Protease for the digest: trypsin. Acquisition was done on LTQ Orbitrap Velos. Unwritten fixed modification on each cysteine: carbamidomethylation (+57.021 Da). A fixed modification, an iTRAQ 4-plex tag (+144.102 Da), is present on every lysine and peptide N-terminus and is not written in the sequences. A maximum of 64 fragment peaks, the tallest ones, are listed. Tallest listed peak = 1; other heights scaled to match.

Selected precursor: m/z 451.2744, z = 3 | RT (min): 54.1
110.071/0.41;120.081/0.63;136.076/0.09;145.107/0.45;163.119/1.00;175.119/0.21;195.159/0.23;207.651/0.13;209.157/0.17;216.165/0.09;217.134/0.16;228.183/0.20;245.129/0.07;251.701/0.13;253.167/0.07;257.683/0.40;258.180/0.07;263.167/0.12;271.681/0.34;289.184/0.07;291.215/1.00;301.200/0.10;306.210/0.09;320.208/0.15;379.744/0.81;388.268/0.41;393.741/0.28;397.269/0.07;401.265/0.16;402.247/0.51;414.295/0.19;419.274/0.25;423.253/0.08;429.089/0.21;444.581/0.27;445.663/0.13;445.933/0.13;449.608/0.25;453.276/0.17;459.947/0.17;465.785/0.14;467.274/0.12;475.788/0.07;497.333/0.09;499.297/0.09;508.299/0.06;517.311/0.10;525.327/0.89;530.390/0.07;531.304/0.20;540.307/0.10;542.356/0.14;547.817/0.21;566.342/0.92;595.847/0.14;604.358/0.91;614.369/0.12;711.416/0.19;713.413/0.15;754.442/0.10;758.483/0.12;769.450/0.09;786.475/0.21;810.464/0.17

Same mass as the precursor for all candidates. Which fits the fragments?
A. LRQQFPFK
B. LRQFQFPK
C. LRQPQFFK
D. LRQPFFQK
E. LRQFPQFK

Candidate D.

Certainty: 0.99
Labelled peaks:
120.081 imm. F
145.107 intact tag
207.651 b2 2+
217.134 int(PF-CO)
245.129 int(PF)
263.167 b3-NH3 2+
271.681 b3 2+
291.215 y1
320.208 b4 2+
393.741 b5 2+
397.269 b2-NH3
401.265 y2-H2O
402.247 y2-NH3
414.295 b2
419.274 y2
467.274 b6 2+
525.327 b3-NH3
531.304 b7 2+
542.356 b3
547.817 y7 2+
566.342 y3
713.413 y4
758.483 a5
769.450 b5-NH3
786.475 b5
810.464 y5